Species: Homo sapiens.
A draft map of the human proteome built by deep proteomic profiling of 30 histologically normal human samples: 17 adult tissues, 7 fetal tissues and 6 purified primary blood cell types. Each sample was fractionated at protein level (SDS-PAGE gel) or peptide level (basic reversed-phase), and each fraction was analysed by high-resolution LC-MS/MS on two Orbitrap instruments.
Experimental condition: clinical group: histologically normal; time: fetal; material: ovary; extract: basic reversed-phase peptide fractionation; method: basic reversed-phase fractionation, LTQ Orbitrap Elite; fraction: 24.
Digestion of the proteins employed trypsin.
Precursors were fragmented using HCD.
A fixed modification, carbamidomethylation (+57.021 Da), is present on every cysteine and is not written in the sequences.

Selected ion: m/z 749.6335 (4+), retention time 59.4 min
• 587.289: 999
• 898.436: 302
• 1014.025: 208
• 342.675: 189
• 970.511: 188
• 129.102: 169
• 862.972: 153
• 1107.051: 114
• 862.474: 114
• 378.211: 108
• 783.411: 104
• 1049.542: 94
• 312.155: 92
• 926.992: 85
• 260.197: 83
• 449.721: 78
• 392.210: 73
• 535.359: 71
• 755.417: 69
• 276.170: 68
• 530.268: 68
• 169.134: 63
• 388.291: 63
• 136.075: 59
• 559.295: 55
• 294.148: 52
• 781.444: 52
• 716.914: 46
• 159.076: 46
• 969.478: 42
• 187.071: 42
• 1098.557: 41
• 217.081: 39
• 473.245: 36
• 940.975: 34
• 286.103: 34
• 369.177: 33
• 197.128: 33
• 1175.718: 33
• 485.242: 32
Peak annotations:
* 587.289 = b6
* 898.436 = b9
* 1014.025 = y16++
* 342.675 = b7++
* 970.511 = y15++
* 129.102 = y1-H2O
* 862.972 = y13++ isotope
* 1107.051 = y18++
* 862.474 = y13++
* 783.411 = b8
* 1049.542 = y17++
* 312.155 = int PVD
* 926.992 = y14++
* 260.197 = y2
* 449.721 = b9++
* 392.210 = b8++
* 535.359 = y4
* 755.417 = a8
* 276.170 = int FK
* 530.268 = b5
* 169.134 = int PV-CO
* 388.291 = y3
* 136.075 = immonium Y
* 559.295 = a6
* 294.148 = b6++
* 716.914 = y11++
* 159.076 = int AS
* 969.478 = b10
* 187.071 = int DA
* 217.081 = int SE
* 473.245 = b4
* 369.177 = int GPVD
* 197.128 = int PV
* 1175.718 = y9
* 485.242 = b10++
Candidate: RQTSGGPVDASSEYQQELERELFKLK
Estimated probability: 99%
Next best: none in contention
Calculated mass: 2994.5047 Da
Explained intensity: 94%
Bonds covered: 15 of 25
From protein: ATP synthase peripheral stalk subunit F6, mitochondrial (ATP5PF, P18859)
Location: 54-79
Order not fixed by the main ion series: R1-S4, Y14-Q15, Q16-E17, L18-L22, L25-K26